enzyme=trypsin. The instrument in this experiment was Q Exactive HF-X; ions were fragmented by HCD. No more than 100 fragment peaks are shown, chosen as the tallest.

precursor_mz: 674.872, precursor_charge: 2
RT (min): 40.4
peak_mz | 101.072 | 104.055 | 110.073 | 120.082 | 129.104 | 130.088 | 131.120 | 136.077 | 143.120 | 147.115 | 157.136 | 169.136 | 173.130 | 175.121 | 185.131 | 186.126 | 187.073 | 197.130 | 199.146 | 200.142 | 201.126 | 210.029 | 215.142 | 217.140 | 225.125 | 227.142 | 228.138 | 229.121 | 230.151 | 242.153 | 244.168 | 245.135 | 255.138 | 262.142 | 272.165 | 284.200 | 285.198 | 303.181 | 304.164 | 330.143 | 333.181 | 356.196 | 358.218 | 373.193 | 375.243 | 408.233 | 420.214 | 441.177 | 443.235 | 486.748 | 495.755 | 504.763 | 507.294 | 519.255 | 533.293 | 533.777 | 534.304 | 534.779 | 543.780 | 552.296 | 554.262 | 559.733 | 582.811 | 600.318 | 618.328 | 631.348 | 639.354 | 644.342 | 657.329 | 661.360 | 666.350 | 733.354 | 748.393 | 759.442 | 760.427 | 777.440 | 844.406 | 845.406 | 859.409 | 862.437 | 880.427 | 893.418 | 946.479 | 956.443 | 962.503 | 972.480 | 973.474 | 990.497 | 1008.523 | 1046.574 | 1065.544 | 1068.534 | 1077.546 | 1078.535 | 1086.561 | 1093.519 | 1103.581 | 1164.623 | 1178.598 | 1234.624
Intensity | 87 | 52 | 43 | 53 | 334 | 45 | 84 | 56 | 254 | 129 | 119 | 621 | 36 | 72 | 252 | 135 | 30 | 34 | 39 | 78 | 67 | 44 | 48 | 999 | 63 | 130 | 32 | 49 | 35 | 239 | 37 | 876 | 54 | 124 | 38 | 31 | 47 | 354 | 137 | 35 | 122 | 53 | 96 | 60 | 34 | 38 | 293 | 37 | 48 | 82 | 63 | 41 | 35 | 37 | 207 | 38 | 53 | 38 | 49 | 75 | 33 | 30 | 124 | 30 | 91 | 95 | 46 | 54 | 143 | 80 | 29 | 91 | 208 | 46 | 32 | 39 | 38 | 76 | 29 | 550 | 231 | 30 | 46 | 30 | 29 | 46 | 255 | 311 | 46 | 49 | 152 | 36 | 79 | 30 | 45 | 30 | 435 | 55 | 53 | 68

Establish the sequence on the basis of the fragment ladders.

The precursor's neutral mass is 1347.729 Da, given m/z 674.872 and charge 2+.

Reading from the C-terminal end, the y series starts at water plus a proton (19.018):
y1 175.121: +156.103 = R
y2 303.181: +128.060 = Q
y4 519.255: +216.074 = tentatively C + L/I, or D + T, or E + S, order unknown
y5 618.328: +99.073 = V
y6 733.354: +115.026 = D
y7 880.427: +147.073 = F
y8 1008.523: +128.096 = K
y9 1065.544: +57.021 = G
y10 1164.623: +99.079 = V
The whole peptide (MH+) lies 184.11 above the last y ion, matching tentatively A + L/I, order unknown

Reading from the N-terminal end, the b series starts at a proton (1.007):
b2 185.131: +184.124 = tentatively A + L/I, order unknown
b3 284.200: +99.069 = V
b(n) 1046.574: +762.374 = an open gap
What is left from the last b ion to MH+ less water: 284.15 = tentatively Q + R, order unknown

Sequence with mass gaps: <gap 184.124>VGKFDV<gap 216.074>QR.

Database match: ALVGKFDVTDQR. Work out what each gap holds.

184.124 = AL (calculated 184.121)
216.074 = TD (calculated 216.075)
Total: 1347.715 Da calculated, 1347.729 Da from the precursor.

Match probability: 99%
Peaks accounted for: 175.121 -> y1+; 303.181 -> y2+; 519.255 -> y4+; 618.328 -> y5+; 733.354 -> y6+; 880.427 -> y7+; 1008.523 -> y8+; 504.763 -> y8++; 1065.544 -> y9+; 1164.623 -> y10+; 582.811 -> y10++; 639.354 -> y11++; 185.131 -> b2+; 284.200 -> b3+; 1046.574 -> b10+; 600.318 -> y5-H2O+; 495.755 -> y8-H2O++; 157.136 -> a2+; 101.072 -> immonium Q; 120.082 -> immonium F